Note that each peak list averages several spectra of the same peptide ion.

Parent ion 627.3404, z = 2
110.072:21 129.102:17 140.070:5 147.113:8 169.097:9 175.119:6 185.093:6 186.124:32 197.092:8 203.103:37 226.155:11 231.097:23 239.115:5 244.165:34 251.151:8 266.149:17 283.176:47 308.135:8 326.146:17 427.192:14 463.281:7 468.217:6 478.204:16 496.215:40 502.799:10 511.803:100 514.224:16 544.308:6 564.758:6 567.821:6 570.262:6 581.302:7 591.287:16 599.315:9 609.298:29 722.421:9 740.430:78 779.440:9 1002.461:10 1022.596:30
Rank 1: TEPK(+58.01)PVAQTPK - confident, 99%
Calculated mass: 1252.6663 Da
Bond coverage: 5 of 10
Assigned peaks:
y7: 740.430
a2: 203.103
y2: 244.165
b2: 231.097
y1-H2O: 129.102
y2-H2O: 226.155
y7-H2O: 722.421
y1: 147.113
y5: 544.308

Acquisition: Sample origin: Escherichia coli. Fragmentation = HCD.